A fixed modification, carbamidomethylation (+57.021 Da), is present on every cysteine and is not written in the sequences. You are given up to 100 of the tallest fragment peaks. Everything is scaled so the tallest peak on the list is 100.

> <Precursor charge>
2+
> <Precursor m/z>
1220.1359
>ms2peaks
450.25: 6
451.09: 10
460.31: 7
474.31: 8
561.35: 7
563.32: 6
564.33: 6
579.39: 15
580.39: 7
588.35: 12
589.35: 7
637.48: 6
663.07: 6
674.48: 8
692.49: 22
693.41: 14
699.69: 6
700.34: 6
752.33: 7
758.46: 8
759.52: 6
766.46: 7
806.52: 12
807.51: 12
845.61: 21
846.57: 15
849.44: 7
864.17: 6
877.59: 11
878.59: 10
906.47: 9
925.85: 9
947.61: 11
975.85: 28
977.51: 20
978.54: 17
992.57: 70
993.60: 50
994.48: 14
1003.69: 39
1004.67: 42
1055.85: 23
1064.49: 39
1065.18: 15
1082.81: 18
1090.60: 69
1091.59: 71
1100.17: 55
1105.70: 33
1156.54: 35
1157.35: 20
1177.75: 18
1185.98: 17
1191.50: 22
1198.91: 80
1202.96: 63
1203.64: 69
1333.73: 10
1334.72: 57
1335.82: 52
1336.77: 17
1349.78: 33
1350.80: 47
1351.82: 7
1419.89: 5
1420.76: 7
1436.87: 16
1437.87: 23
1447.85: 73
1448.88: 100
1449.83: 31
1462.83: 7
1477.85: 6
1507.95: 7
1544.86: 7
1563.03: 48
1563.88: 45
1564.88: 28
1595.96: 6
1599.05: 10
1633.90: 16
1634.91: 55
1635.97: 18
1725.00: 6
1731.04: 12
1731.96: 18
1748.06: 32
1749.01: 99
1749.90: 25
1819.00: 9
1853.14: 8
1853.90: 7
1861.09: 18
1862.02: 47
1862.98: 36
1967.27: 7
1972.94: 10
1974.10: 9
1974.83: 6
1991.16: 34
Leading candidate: KLAHEINADLIMSGTSGLNAVER
Reliability: 98%
Also possible: none in contention
Modifications: none | Precursor error: -0.6 ppm | Share of listed intensity explained: 38% | Residues the ladder does not order: L2-A3, I11-M12, G14-T15, G17-L18, A20-R23
Explained peaks:
ion	m/z
y4	474.31
y5 +N	588.35
y7 +GL	758.46
y8 +S	845.61
y10 +GT	1003.69
y11 +S	1090.60
y13 +IM	1334.72
y14 +L	1447.85
y15 +D	1563.03
y16 +A	1633.90
y17 +N	1748.06
y18 +I	1861.09
y20^2 +HE	1064.49
y22^2 +LA	1156.54
b4	450.25
b5 +E	579.39
b6 +I	692.49
b7 +N	806.52
b8 +A	877.59
b9 +D	992.57
b10 +L	1105.70
b12 +IM	1349.78
b13 +S	1436.87
y15-18	1544.86
b5-18	561.35
b6-18	674.48
b13-17	1419.89
a8	849.44
b5 13C	580.39
y8 13C	846.57
b9 13C	993.60
y13 13C	1335.82
y15 13C	1563.88

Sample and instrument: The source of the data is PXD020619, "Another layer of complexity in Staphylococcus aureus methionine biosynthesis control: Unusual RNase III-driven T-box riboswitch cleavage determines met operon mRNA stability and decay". The sample was sourced from Staphylococcus aureus subsp. aureus str. Newman. Sample conditions: strain: Newman; material: cells; medium: chemically defined medium without methionine; treatment: methionine addition after methionine deprivation; dose: 10 mM methionine. Digestion enzyme: trypsin. Fragment m/z values are accurate only to about 0.5.